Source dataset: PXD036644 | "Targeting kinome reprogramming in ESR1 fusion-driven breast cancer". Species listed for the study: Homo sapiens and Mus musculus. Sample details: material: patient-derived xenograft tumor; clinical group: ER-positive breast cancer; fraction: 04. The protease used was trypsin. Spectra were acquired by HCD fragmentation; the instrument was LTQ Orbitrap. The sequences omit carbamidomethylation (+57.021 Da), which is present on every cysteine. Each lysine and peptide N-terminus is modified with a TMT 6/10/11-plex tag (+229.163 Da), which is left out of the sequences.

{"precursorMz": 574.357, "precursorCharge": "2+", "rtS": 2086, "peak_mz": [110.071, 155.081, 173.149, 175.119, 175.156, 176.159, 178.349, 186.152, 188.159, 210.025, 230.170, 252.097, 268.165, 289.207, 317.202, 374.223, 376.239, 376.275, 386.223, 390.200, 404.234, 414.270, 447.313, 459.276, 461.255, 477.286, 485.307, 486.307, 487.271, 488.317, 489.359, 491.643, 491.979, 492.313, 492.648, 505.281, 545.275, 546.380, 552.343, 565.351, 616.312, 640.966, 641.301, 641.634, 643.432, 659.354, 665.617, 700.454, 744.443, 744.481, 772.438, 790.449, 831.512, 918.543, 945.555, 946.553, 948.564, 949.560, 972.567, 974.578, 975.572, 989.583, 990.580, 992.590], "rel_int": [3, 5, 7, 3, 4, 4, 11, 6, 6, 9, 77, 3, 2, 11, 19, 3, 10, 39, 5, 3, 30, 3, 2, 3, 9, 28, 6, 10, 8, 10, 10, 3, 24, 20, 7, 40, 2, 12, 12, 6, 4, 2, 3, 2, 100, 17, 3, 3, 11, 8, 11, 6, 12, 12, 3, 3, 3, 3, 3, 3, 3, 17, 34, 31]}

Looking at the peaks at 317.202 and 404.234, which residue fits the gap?
Observed 87.032, residue mass 87.032, matched to serine (S).

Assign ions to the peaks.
{"376.275": "y1+ +K", "489.359": "y2+ +L", "546.380": "y3+ +G", "643.432": "y4+ +P", "744.481": "y5+ +T", "831.512": "y6+ +S", "317.202": "b1+ +S", "404.234": "b2+ +S", "505.281": "b3+ +T", "659.354": "b5+ +PG", "772.438": "b6+ +L", "386.223": "b2-H2O+", "487.271": "b3-H2O+", "289.207": "a1+", "376.239": "a2+", "477.286": "a3+", "744.443": "a6+", "565.351": "p-H2O++", "155.081": "int PG", "268.165": "int PGL", "230.170": "intact tag"}

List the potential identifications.
SSTPGLK
Match confidence: 99%